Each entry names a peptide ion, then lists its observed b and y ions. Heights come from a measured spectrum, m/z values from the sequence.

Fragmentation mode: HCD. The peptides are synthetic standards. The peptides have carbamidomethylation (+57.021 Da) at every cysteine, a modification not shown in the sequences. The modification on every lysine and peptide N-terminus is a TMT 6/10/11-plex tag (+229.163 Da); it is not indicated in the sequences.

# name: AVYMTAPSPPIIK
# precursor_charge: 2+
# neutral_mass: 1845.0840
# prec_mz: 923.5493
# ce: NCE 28
|Mass|RA|label|
|:-:|:-:|:-:|
|301.207|160|b1+|
|376.276|350|y1+|
|400.276|350|b2+|
|489.360|150|y2+|
|490.821|20|y7++|
|563.339|280|b3+|
|694.380|300|b4+|
|699.497|50|y4+|
|795.427|380|b5+|
|796.549|519|y5+|
|866.464|959|b6+|
|883.581|70|y6+|
|963.517|20|b7+|
|980.634|999|y7+|
|1050.549|230|b8+|
|1152.719|190|y9+|
|1283.760|100|y10+|
|1357.739|50|b11+|
|1446.823|100|y11+|
|1470.823|70|b12+|
|1545.891|30|y12+|
END

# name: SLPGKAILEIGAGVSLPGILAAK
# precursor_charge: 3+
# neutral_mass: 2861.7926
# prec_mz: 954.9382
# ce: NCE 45
|Mass|RA|label|
|:-:|:-:|:-:|
|317.202|719|b1+|
|376.276|639|y1+|
|430.286|559|b2+|
|447.313|609|y2+|
|471.313|220|b5++|
|506.831|609|b6++|
|518.350|559|y3+|
|563.373|619|b7++|
|584.361|80|b4+|
|619.915|440|b8++|
|631.434|400|y4+|
|684.437|999|b9++|
|740.979|170|b10++|
|744.518|70|y5+|
|769.490|440|b11++|
|801.540|130|y6+|
|805.008|160|b12++|
|833.519|260|b13++|
|898.592|609|y7+|
|941.618|210|b5+|
|1011.676|40|y8+|
|1012.656|260|b6+|
|1098.708|80|y9+|
|1125.740|130|b7+|
|1238.824|60|b8+|
|1367.866|80|b9+|
END

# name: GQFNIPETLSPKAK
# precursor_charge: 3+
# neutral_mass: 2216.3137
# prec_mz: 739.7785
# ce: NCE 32
|Mass|RA|label|
|:-:|:-:|:-:|
|287.192|80|b1+|
|376.276|270|y1+|
|415.250|190|b2+|
|447.313|120|y2+|
|451.315|999|y4++|
|494.831|669|y5++|
|551.373|140|y6++|
|562.319|130|b3+|
|601.897|430|y7++|
|666.419|20|y8++|
|676.362|470|b4+|
|714.945|989|y9++|
|771.487|100|y10++|
|789.446|889|b5+|
|804.571|40|y3+|
|828.508|80|y11++|
|886.011|80|b12++|
|901.624|420|y4+|
|902.043|80|y12++|
|921.530|80|b13++|
|966.072|20|y13++|
|988.656|230|y5+|
|1015.541|130|b7+|
|1116.589|80|b8+|
|1202.787|30|y7+|
|1229.673|90|b9+|
|1316.705|110|b10+|
|1331.830|20|y8+|
|1428.883|180|y9+|
END

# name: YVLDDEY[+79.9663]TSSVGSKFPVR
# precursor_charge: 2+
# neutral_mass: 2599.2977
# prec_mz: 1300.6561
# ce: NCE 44
|Mass|RA|label|
|:-:|:-:|:-:|
|175.119|180|y1+|
|274.187|10|y2+|
|371.240|180|y3+|
|393.234|999|b1+|
|492.302|490|b2+|
|518.309|100|y4+|
|605.386|110|b3+|
|720.413|220|b4+|
|835.440|180|b5+|
|875.566|40|y5+|
|962.598|40|y6+|
|964.482|50|b6+|
|1019.620|70|y7+|
|1118.688|20|y8+|
|1205.720|20|y9+|
|1292.752|30|y10+|
END

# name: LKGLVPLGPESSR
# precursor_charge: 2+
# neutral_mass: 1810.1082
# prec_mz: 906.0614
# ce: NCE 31
|Mass|RA|label|
|:-:|:-:|:-:|
|175.119|280|y1+|
|262.151|30|y2+|
|343.254|150|b1+|
|349.183|290|y3+|
|575.278|100|y5+|
|590.415|40|b7++|
|618.926|70|b8++|
|632.300|130|y6+|
|700.512|230|b2+|
|731.974|60|b10++|
|734.938|310|y12++|
|757.534|80|b3+|
|775.490|70|b11++|
|819.006|100|b12++|
|842.437|849|y8+|
|870.618|330|b4+|
|941.505|130|y9+|
|969.686|999|b5+|
|1054.589|70|y10+|
|1111.611|360|y11+|
|1179.823|150|b7+|
|1236.844|90|b8+|
|1462.940|140|b10+|
|1468.869|140|y12+|
|1637.004|150|b12+|
END

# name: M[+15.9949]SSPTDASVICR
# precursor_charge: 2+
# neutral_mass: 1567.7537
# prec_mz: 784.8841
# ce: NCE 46
|Mass|RA|label|
|:-:|:-:|:-:|
|175.119|619|y1+|
|335.150|170|y2+|
|377.206|80|b1+|
|448.234|90|y3+|
|464.238|20|b2+|
|547.302|90|y4+|
|551.270|110|b3+|
|553.269|80|y10++|
|634.334|80|y5+|
|705.371|999|y6+|
|820.398|150|y7+|
|864.397|50|b6+|
|921.446|60|y8+|
|935.434|20|b7+|
|1018.499|210|y9+|
|1022.466|20|b8+|
|1105.531|220|y10+|
|1192.563|100|y11+|
END

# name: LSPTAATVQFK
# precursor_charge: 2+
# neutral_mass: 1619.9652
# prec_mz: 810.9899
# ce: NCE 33
|Mass|RA|label|
|:-:|:-:|:-:|
|343.254|889|b1+|
|376.276|410|y1+|
|430.286|999|b2+|
|523.344|360|y2+|
|527.339|10|b3+|
|596.350|40|y9++|
|628.387|110|b4+|
|639.866|30|y10++|
|651.403|420|y3+|
|699.424|170|b5+|
|750.471|200|y4+|
|770.461|190|b6+|
|851.519|220|y5+|
|871.509|180|b7+|
|922.556|190|y6+|
|970.577|130|b8+|
|993.593|90|y7+|
|1094.641|40|y8+|
|1098.636|120|b9+|
|1191.693|360|y9+|
|1245.704|40|b10+|
|1278.725|230|y10+|
END

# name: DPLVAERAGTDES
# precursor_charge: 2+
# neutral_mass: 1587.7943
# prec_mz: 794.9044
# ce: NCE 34
|Mass|RA|label|
|:-:|:-:|:-:|
|345.197|999|b1+|
|442.250|30|b2+|
|505.795|60|b7++|
|555.334|90|b3+|
|654.402|110|b4+|
|677.862|340|b11++|
|725.440|50|b5+|
|735.327|50|y7+|
|742.383|50|b12++|
|854.482|30|b6+|
|935.406|40|y9+|
|1034.475|30|y10+|
|1147.559|10|y11+|
|1244.612|310|y12+|
END

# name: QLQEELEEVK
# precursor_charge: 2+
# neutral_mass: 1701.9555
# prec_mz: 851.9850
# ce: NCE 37
|Mass|RA|label|
|:-:|:-:|:-:|
|358.229|999|b1+|
|376.276|659|y1+|
|471.313|410|b2+|
|475.344|410|y2+|
|599.371|350|b3+|
|604.387|280|y3+|
|728.414|310|b4+|
|733.429|240|y4+|
|846.513|200|y5+|
|857.457|430|b5+|
|970.541|210|b6+|
|975.556|150|y6+|
|1099.583|260|b7+|
|1104.599|140|y7+|
|1228.626|270|b8+|
|1232.657|110|y8+|
|1327.694|110|b9+|
|1345.741|170|y9+|
END

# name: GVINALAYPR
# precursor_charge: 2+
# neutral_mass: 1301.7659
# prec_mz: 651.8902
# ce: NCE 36
|Mass|RA|label|
|:-:|:-:|:-:|
|175.119|999|y1+|
|272.172|310|y2+|
|287.192|240|b1+|
|386.260|320|b2+|
|435.235|100|y3+|
|499.344|210|b3+|
|506.272|90|y4+|
|613.387|250|b4+|
|619.356|140|y5+|
|684.424|539|b5+|
|690.393|100|y6+|
|797.508|330|b6+|
|804.436|220|y7+|
|868.545|709|b7+|
|917.520|240|y8+|
|1016.589|100|y9+|
|1031.609|240|b8+|
END

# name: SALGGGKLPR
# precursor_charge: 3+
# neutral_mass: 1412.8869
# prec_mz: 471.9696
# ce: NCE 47
|Mass|RA|label|
|:-:|:-:|:-:|
|175.119|999|y1+|
|272.172|370|y2+|
|317.202|380|b1+|
|385.256|80|y3+|
|388.239|689|b2+|
|428.782|30|y6++|
|457.293|90|y7++|
|501.323|769|b3+|
|513.835|70|y8++|
|515.326|450|b7++|
|549.353|70|y9++|
|558.345|150|b4+|
|615.366|60|b5+|
|620.395|30|b9++|
|672.388|100|b6+|
|913.578|140|y7+|
|1026.662|20|y8+|
END

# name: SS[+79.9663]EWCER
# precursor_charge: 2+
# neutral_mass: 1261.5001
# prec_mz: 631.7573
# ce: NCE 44
|Mass|RA|label|
|:-:|:-:|:-:|
|175.119|999|y1+|
|304.162|150|y2+|
|317.202|230|b1+|
|464.192|130|y3+|
|484.201|60|b2+|
|650.271|330|y4+|
|779.314|80|y5+|
END

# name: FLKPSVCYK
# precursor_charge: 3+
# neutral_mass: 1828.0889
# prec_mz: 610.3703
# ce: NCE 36
|Mass|RA|label|
|:-:|:-:|:-:|
|350.189|20|y3++|
|376.276|280|y1+|
|377.239|310|b1+|
|424.294|719|b3++|
|472.820|30|b4++|
|490.323|280|b2+|
|491.765|50|y6++|
|516.336|250|b5++|
|539.339|230|y2+|
|565.871|150|b6++|
|645.886|170|b7++|
|670.394|370|y7++|
|699.370|400|y3+|
|726.936|250|y8++|
|727.418|230|b8++|
|798.438|120|y4+|
|847.581|160|b3+|
|885.470|120|y5+|
|982.523|999|y6+|
|1031.665|20|b5+|
|1130.734|30|b6+|
|1290.764|20|b7+|
END

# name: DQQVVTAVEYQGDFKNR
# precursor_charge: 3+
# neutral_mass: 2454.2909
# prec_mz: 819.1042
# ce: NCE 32
|Mass|RA|label|
|:-:|:-:|:-:|
|345.197|250|b1+|
|397.248|999|y4++|
|601.314|250|b3+|
|628.833|500|y8++|
|700.383|250|b4+|
|799.451|250|b5+|
END